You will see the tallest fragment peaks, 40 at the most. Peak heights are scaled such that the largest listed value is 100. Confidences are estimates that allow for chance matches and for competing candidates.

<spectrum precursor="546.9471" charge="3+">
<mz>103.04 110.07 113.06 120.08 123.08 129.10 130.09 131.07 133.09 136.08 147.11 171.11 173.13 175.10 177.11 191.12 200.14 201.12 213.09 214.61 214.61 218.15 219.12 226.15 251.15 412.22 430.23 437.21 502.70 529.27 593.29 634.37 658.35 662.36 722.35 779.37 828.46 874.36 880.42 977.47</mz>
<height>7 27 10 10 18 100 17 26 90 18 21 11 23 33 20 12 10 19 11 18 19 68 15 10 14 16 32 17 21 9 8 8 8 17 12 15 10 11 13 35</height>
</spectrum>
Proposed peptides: {"PKADIHPTWYPDAK": "confident, 99%"}
Mods: none
Precursor error: -0.4 ppm
Share of listed intensity explained: 52%
Backbone bonds with an ion: 9 of 13
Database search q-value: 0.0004
Protein's organism: Synechocystis sp.
Measured neutral mass: 1637.819 Da
Order taken from the database: P1-K2, A3-D4, I5-H6, P11-D12
Fragment matches: 147.11 [y1] | 218.15 [y2] | 430.23 [y4] | 593.29 [y5] | 779.37 [y6] | 880.42 [y7] | 977.47 [y8] | 226.15 [b2] | 412.22 [b4] | 662.36 [b6] | 129.10 [y1-H2O] | 130.09 [y1-NH3] | 200.14 [y2-H2O] | 201.12 [y2-NH3] | 634.37 [a6] | 437.21 [ADIH internal] | 110.07 [immonium H] | 136.08 [immonium Y]

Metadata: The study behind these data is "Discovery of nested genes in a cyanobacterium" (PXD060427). The sample was obtained from Synechocystis sp. PCC 6803. High-density culture, rhamnose induction 24 h, bead lysis, DDM solubilisation, anti-FLAG M2 co-IP, FLAG peptide elution; Lys-C/trypsin digestion, StageTip cleanup; EASY-nLC 1200 C18 36 min gradient, Q Exactive HF DDA top7 HCD. Digestion protease: trypsin. Instrument: Q Exactive HF. Charge deconvolution was applied to those fragments whose charge was readable.